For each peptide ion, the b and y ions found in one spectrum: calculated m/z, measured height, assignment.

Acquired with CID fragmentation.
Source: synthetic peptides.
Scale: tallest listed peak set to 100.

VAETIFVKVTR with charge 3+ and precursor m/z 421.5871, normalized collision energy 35
171.11; 12 = b(2)
175.12; 1 = y(1)
188.12; 1 = y(3)(2+)
252.17; 1 = y(4)(2+)
276.17; 1 = y(2)
300.16; 2 = b(3)
301.70; 1 = y(5)(2+)
375.24; 3 = y(3)
375.24; 3 = y(6)(2+)
401.20; 1 = b(4)
431.78; 3 = y(7)(2+)
444.76; 1 = b(8)(2+)
482.30; 17 = y(8)(2+)
494.30; 1 = b(9)(2+)
503.33; 1 = y(4)
514.29; 1 = b(5)
546.82; 100 = y(9)(2+)
582.34; 40 = y(10)(2+)
602.40; 1 = y(5)
661.36; 1 = b(6)
749.47; 1 = y(6)
760.42; 1 = b(7)
862.55; 1 = y(7)
888.52; 1 = b(8)
963.60; 1 = y(8)
987.59; 1 = b(9)

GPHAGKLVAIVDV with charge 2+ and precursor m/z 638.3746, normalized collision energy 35
233.11; 5 = y(2)
292.14; 3 = b(3)
331.19; 1 = b(7)(2+)
332.18; 8 = y(3)
363.18; 10 = b(4)
380.73; 1 = b(8)(2+)
416.25; 3 = b(9)(2+)
420.20; 2 = b(5)
445.27; 11 = y(4)
457.29; 1 = y(9)(2+)
472.79; 37 = b(10)(2+)
516.30; 7 = y(5)
522.32; 100 = b(11)(2+)
548.29; 4 = b(6)
561.34; 48 = y(11)(2+)
579.84; 80 = b(12)(2+)
609.86; 4 = y(12)(2+)
615.37; 14 = y(6)
661.38; 5 = b(7)
728.46; 1 = y(7)
760.45; 23 = b(8)
831.48; 16 = b(9)
856.55; 1 = y(8)
913.57; 8 = y(9)
944.57; 36 = b(10)
984.61; 6 = y(10)
1043.64; 8 = b(11)
1121.67; 1 = y(11)
1158.66; 1 = b(12)

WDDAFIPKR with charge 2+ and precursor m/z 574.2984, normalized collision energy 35
175.12; 6 = y(1)
257.18; 1 = y(4)(2+)
302.11; 12 = b(2)
303.21; 2 = y(2)
330.71; 3 = y(5)(2+)
366.23; 5 = y(6)(2+)
400.27; 100 = y(3)
417.14; 17 = b(3)
423.75; 50 = y(7)(2+)
481.26; 9 = y(8)(2+)
487.24; 1 = b(8)(2+)
488.18; 11 = b(4)
513.35; 43 = y(4)
635.25; 12 = b(5)
660.42; 45 = y(5)
731.46; 27 = y(6)
748.33; 14 = b(6)
845.38; 1 = b(7)
846.48; 33 = y(7)
961.51; 10 = y(8)
973.48; 4 = b(8)

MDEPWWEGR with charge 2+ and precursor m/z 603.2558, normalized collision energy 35
175.12; 1 = y(1)
232.14; 11 = y(2)
247.07; 21 = b(2)
361.18; 19 = y(3)
367.17; 5 = y(5)(2+)
376.12; 36 = b(3)
415.70; 15 = y(6)(2+)
473.17; 2 = b(4)
480.22; 12 = y(7)(2+)
537.74; 2 = y(8)(2+)
547.26; 20 = y(4)
659.25; 8 = b(5)
733.34; 8 = y(5)
830.39; 100 = y(6)
845.33; 9 = b(6)
959.44; 17 = y(7)
974.37; 8 = b(7)
1031.39; 1 = b(8)
1074.46; 9 = y(8)